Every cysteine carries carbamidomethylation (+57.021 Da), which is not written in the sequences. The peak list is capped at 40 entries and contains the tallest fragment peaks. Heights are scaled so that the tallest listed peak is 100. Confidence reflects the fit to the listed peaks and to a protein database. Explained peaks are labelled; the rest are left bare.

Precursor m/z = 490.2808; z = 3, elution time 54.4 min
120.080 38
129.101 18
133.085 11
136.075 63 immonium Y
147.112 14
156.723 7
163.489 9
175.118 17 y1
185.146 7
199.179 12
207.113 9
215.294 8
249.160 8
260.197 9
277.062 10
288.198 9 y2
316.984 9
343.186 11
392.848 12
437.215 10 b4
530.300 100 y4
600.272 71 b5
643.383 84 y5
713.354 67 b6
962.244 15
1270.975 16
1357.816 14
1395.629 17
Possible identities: {"LDHAYIILNQIR": "99%"}
Modified residues: none
Calculated monoisotopic mass: 1467.8198 Da
Explained intensity: 62%
Bonds covered: 7 of 11
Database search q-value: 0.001
Order taken from the database: L1-A4, N9-Q10

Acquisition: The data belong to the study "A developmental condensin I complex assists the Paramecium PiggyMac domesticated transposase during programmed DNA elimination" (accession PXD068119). The sample was sourced from Paramecium tetraurelia. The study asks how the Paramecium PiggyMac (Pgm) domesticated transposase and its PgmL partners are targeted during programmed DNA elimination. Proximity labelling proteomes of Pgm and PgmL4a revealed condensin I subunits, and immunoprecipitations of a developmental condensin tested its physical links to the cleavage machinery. Cleavage enzyme: trypsin. Data acquired on timsTOF Pro 2.